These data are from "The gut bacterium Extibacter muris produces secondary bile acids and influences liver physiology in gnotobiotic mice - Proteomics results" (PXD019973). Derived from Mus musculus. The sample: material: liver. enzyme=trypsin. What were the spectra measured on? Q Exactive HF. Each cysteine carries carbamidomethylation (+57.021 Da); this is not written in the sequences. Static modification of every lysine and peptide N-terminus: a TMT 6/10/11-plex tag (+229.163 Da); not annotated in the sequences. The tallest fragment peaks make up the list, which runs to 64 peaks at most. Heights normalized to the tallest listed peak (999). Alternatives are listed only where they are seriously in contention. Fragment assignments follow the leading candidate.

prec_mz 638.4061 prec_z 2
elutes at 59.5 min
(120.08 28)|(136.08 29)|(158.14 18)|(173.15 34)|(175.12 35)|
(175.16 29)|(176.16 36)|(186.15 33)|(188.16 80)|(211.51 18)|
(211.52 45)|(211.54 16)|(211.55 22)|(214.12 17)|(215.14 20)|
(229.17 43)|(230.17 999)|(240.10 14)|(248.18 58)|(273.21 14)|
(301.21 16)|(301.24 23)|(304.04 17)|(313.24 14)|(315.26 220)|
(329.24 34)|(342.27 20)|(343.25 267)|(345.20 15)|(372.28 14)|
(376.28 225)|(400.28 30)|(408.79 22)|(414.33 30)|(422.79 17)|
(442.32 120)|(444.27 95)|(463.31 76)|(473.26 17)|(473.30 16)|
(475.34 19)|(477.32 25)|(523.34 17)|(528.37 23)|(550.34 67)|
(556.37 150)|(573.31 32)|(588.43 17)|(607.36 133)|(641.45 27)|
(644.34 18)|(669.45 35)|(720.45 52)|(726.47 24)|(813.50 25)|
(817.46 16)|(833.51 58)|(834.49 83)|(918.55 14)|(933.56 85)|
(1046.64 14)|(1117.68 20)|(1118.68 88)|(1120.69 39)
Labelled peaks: 376.28 [y(1)+ +K], 463.31 [y(2)+ +S], 550.34 [y(3)+ +S], 607.36 [y(4)+ +G], 720.45 [y(5)+ +L], 834.49 [y(6)+ +N], 933.56 [y(7)+ +V], 343.25 [b(1)+ +I], 442.32 [b(2)+ +V], 556.37 [b(3)+ +N], 669.45 [b(4)+ +L], 726.47 [b(5)+ +G], 813.50 [b(6)+ +S], 817.46 [y(6)-NH3+], 315.26 [a(1)+], 414.33 [a(2)+], 528.37 [a(3)+], 641.45 [a(4)+], 214.12 [internal-VN], 230.17 [whole tag]
Match: IVNLGSSK (99%)
Matched intensity: 68%
Source protein: PHD finger-like domain-containing protein 5A (Phf5a, P83870)
Taxon: Mus musculus
Residues whose order the peaks leave open: none